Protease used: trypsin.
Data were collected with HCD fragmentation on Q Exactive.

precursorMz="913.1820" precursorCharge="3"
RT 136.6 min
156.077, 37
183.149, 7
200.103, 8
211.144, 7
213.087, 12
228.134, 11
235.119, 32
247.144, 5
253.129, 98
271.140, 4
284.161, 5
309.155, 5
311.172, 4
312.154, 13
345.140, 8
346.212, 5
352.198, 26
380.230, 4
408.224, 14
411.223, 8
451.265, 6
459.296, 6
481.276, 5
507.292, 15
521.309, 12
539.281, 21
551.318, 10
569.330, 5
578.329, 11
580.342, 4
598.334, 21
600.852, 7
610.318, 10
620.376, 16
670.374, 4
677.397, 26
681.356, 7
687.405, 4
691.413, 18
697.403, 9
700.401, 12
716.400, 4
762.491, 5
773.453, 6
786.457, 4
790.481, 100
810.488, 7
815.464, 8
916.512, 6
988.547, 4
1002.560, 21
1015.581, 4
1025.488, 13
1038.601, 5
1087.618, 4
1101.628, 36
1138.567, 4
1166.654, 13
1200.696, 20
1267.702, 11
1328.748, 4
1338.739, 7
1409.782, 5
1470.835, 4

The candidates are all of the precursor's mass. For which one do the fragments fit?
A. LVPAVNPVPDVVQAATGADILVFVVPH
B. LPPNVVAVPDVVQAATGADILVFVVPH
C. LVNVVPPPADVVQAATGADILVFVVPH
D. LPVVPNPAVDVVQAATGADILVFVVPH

Candidate B: LPPNVVAVPDVVQAATGADILVFVVPH. Number of matched b and y ions: 19 for A, 22 for B, 17 for C and 19 for D.

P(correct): 0.99
Fragment matches: 156.077 [y1], 183.149 [a2], 200.103 [internal QA], 211.144 [b2], 213.087 [internal PD], 228.134 [internal VQ], 235.119 [y2-H2O], 247.144 [internal VF], 253.129 [y2], 271.140 [internal QAA], 309.155 [internal PPN], 311.172 [internal PNV], 312.154 [internal VPD], 345.140 [internal TGAD], 346.212 [internal VFV], 352.198 [y3], 408.224 [internal PPNV], 411.223 [internal VPDV], 451.265 [y4], 459.296 [internal LVFV], 481.276 [internal PNVVA], 507.292 [internal PPNVV], 521.309 [b5], 539.281 [internal PDVVQ], 578.329 [internal PPNVVA], 580.342 [internal PNVVAV], 598.334 [y5], 610.318 [internal PDVVQA], 620.376 [b6], 691.413 [b7], 697.403 [y6], 762.491 [a8], 773.453 [b8-NH3], 790.481 [b8], 810.488 [y7], 1002.560 [b10], 1038.601 [y9], 1101.628 [b11], 1166.654 [y11], 1200.696 [b12], 1267.702 [y12], 1328.748 [b13], 1338.739 [y13], 1409.782 [y14], 1470.835 [b15]